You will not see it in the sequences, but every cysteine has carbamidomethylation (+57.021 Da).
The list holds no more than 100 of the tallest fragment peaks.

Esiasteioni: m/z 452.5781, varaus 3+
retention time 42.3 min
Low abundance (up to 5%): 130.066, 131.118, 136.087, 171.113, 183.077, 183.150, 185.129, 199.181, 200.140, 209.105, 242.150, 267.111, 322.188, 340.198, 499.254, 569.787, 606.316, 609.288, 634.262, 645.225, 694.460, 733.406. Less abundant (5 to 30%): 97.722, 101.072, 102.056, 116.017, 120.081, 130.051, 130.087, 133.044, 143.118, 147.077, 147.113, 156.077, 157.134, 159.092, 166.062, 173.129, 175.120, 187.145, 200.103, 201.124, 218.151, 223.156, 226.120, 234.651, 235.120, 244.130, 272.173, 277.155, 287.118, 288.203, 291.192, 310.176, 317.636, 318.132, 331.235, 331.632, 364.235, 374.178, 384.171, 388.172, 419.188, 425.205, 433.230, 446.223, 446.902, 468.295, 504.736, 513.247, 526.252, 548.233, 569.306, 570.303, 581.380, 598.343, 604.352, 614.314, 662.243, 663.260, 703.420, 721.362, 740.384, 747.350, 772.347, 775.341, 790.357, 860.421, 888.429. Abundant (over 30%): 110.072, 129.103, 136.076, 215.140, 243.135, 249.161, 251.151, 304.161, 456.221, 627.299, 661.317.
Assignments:
- Imm-E, 102.056
- Imm-H, 110.072
- y1-H2O+, 129.103
- y1-NH3+, 130.087
- a1+, 133.044
- y1+, 147.113
- y2-H2O+, 200.140
- y2-NH3+, 201.124
- y2+, 218.151
- y4++, 234.651
- b4++, 267.111
- y5++, 291.192
- HLA internal, 322.188
- y3+, 331.235
- b5++, 331.632
- LIH internal, 364.235
- b6++, 388.172
- prec-NH3+++, 446.902
- y4+, 468.295
- b8-NH3++, 504.736
- b8++, 513.247
- b9++, 569.787
- y5+, 581.380
- y10++, 598.343
- b5-NH3+, 645.225
- y6+, 694.460
- a6+, 747.350
- b6+, 775.341
- b7+, 888.429
Ranking: {"CSREELIHLAK": "99%"}
Share of listed intensity explained: 34%
Bond coverage: 8 of 10
Organism: Nematostella vectensis
Measured neutral mass: 1354.712 Da

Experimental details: This sample is of Nematostella vectensis origin. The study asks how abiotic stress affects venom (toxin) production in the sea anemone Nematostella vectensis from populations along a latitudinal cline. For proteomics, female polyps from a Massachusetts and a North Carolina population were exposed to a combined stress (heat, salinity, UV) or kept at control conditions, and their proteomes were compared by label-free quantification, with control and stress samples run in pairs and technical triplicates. Conditions of this sample: material: whole polyps (3 females pooled); strain: North Carolina population; treatment: control (20 °C, normal conditions). The protease used was trypsin. Acquired on Q Exactive with HCD.